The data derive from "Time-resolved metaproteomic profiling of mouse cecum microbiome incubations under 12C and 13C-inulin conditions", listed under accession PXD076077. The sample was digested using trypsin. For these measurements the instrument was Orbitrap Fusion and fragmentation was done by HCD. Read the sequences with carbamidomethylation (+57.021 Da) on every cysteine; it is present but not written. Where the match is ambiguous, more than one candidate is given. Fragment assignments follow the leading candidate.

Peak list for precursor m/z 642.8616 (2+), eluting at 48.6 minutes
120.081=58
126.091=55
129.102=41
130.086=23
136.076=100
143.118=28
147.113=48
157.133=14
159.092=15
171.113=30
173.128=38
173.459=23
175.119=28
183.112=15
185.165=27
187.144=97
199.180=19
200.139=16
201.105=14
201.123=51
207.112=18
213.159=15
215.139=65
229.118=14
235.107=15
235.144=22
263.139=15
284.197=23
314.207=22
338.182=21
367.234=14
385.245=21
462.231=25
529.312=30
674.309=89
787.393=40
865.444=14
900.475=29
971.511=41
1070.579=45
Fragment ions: 175.119 [y1], 187.144 [a2], 215.139 [b2], 284.197 [internal IVA], 314.207 [b3], 367.234 [b4-H2O], 385.245 [b4], 462.231 [y4], 674.309 [y6], 787.393 [y7], 900.475 [y8], 971.511 [y9], 1070.579 [y10]
Peptide call: TIVAILPDTGER
Assignment confidence: tentative, 50%
Alternative assignments: TIVALLPDTGER (tentative, 50%)
The sequence fits with Ile and with Leu.
Neutral mass: 1283.709 Da